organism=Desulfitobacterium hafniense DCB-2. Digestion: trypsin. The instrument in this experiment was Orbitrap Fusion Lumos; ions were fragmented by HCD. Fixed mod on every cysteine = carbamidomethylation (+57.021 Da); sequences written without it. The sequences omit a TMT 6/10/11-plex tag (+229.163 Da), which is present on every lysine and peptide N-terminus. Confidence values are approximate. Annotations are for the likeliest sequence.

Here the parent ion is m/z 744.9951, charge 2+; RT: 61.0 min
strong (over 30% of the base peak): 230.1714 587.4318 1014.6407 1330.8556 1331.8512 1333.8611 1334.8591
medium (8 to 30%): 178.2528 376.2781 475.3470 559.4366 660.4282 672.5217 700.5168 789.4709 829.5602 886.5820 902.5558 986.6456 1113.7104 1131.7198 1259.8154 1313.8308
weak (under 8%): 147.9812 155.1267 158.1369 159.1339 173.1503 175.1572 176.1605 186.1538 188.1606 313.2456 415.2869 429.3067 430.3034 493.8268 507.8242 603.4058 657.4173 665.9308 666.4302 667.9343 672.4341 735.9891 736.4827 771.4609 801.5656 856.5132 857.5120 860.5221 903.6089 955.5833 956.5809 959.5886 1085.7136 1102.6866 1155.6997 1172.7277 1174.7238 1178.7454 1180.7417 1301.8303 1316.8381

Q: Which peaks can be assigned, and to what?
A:
m/z 230.1714: tag ion
m/z 376.2781: y1
m/z 475.3470: y2
m/z 507.8242: b5²⁺
m/z 559.4366: a1
m/z 587.4318: b1
m/z 603.4058: y3
m/z 660.4282: y4
m/z 672.5217: a2
m/z 700.5168: b2
m/z 735.9891: precursor-H2O²⁺
m/z 736.4827: precursor-NH3²⁺
m/z 771.4609: y5-H2O
m/z 789.4709: y5
m/z 801.5656: a3
m/z 829.5602: b3
m/z 886.5820: b4
m/z 902.5558: y6
m/z 986.6456: a5
m/z 1014.6407: b5
m/z 1085.7136: a6
m/z 1113.7104: b6

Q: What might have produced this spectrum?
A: {"KIEGQVK": "firm"}

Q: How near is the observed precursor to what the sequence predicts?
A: By calculation the m/z is 744.9895, which means an error of +7.5 ppm.

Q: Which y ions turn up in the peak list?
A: y1, y2, y3, y4, y5 and y6.

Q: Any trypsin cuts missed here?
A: Number missed: 1, directly after K1.